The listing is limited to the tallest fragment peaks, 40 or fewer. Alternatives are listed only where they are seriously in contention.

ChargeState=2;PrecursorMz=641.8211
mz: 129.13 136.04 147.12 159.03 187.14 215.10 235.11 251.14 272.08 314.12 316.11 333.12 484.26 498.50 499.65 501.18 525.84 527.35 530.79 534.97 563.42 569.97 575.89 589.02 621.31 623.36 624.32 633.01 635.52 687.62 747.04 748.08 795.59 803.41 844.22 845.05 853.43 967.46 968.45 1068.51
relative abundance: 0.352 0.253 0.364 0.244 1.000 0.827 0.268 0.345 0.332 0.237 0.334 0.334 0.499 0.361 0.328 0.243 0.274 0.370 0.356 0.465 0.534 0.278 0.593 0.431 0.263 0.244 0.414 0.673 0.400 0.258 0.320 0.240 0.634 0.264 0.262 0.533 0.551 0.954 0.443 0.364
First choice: TLTPDYTIGC[Propionamide]K
Probability correct: 35%
Neutral mass: 1281.628 Da
Ion assignments: [(147.12, "y1"), (967.46, "y8"), (484.26, "y8++"), (1068.51, "y9"), (534.97, "y9++"), (215.10, "b2"), (316.11, "b3"), (129.13, "y1-H2O"), (525.84, "y9-H2O++"), (187.14, "a2"), (633.01, "p-H2O++"), (136.04, "immonium Y"), (968.45, "y8 isotope")]

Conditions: Proteins were cut into peptides with trypsin. Spectra from Orbitrap Fusion, fragmentation method HCD. Fragments were measured at unit resolution, so match them within 0.5 m/z.